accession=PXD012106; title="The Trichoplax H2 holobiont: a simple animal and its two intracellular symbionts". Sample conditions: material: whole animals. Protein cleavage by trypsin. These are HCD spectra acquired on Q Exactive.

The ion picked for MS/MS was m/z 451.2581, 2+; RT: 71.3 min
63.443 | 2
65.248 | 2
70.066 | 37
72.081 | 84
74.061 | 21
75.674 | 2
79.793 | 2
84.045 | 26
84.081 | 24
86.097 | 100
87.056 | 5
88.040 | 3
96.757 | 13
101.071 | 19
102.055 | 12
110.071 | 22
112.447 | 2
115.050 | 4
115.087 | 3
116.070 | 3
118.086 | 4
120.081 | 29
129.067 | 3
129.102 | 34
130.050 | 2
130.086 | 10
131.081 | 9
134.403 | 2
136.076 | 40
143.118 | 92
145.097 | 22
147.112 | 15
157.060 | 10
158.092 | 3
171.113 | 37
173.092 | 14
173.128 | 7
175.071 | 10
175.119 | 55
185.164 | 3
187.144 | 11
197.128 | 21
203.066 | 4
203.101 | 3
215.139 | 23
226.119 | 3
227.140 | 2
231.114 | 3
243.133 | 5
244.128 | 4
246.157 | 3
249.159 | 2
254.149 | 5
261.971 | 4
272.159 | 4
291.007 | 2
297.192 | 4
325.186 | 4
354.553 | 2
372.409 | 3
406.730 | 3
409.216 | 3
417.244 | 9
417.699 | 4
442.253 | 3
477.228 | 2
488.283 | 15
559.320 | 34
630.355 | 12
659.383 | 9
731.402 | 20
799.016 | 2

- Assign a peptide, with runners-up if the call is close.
  AVTAAALER 99%

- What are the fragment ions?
  imm. V 72.081, imm. T 74.061, imm. E-H2O 84.045, imm. L/I 86.097, imm. E 102.055, a2+ 143.118, internal TA-CO 145.097, y1-NH3+ 158.092, b2+ 171.113, internal TA 173.092, y1+ 175.119, internal LE-CO 215.139, internal TAA-H2O 226.119, internal LE 243.133, internal TAA 244.128, b3-H2O+ 254.149, b3+ 272.159, b4-H2O+ 325.186, y8-H2O++ 406.730, y3+ 417.244, p-H2O++ 442.253, y4+ 488.283, y5+ 559.320, y6+ 630.355, y7+ 731.402

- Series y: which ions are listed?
  y1, y3, y4, y5, y6 and y7.

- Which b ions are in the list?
  b2 and b3.